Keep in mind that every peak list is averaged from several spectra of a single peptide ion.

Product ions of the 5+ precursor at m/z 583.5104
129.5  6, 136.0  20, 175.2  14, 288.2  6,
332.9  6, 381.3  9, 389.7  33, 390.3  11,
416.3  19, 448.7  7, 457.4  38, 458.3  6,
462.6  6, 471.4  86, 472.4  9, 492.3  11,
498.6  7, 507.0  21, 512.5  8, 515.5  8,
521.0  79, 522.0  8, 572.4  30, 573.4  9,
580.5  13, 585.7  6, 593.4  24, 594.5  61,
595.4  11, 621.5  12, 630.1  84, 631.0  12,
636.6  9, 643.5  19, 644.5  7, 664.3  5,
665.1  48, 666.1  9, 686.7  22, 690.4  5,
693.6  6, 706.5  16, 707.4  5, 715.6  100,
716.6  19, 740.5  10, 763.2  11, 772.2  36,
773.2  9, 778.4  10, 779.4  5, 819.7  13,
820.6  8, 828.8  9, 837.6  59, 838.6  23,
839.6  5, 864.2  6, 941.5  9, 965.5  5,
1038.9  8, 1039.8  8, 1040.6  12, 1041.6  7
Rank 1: ARHNGQNYVFALLTGYRDPPAGVQIR (confident)
Modified residues: none | Theoretical neutral mass: 2912.5158 Da
Peaks accounted for: 175.2 -> y1 | 288.2 -> y2 | 416.3 -> y3 | 515.5 -> y4 | 572.4 -> y5 | 643.5 -> y6 | 740.5 -> y7 | 837.6 -> y8 | 636.6 -> y11++ | 665.1 -> y12++ | 715.6 -> y13++ | 772.2 -> y14++ | 828.8 -> y15++ | 864.2 -> y16++ | 664.3 -> b6 | 332.9 -> b6++ | 778.4 -> b7 | 389.7 -> b7++ | 941.5 -> b8 | 471.4 -> b8++ | 1040.6 -> b9 | 521.0 -> b9++ | 594.5 -> b10++ | 630.1 -> b11++ | 686.7 -> b12++ | 706.5 -> y13-H2O++ | 763.2 -> y14-H2O++ | 819.7 -> y15-H2O++ or y8-H2O | 136.0 -> Imm-Y | 573.4 -> y5 iso1 | 644.5 -> y6 iso1 | 779.4 -> b7 iso1 | 838.6 -> y8 iso1 | 1041.6 -> b9 iso1

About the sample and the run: Sample source (organism): Zea mays. Peptides were fragmented with HCD. Fragment m/z values are accurate only to about 0.5.